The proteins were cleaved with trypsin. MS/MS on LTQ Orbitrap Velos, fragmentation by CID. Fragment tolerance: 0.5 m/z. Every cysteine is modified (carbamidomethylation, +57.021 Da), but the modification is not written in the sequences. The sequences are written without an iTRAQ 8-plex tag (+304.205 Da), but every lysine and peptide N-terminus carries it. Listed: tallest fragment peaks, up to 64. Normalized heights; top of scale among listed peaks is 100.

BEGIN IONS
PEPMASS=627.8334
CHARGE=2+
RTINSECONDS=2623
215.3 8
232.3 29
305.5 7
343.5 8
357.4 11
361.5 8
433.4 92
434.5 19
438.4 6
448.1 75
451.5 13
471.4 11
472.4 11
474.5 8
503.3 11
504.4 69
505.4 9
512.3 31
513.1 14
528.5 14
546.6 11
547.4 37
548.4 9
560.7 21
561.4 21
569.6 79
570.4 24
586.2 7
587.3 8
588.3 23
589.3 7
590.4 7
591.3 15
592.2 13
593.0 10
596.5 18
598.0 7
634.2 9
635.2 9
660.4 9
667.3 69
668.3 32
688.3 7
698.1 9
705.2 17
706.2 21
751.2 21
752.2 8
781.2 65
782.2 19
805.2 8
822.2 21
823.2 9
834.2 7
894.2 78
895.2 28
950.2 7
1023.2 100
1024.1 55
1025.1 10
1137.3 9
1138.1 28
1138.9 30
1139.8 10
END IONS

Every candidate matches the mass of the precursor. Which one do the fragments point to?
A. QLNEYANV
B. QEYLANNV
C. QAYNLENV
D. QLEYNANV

C (QAYNLENV). Number of matched b and y ions: 7 for A, 5 for B, 13 for C and 6 for D.

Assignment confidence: confident
Matched peaks:
588.3	y5
751.2	y6
822.2	y7
433.4	b1
504.4	b2
667.3	b3
781.2	b4
894.2	b5
1137.3	b7
805.2	y7-NH3
434.5	b1 13C
505.4	b2 13C
589.3	y5 13C
668.3	b3 13C
752.2	y6 13C
782.2	b4 13C
823.2	y7 13C
895.2	b5 13C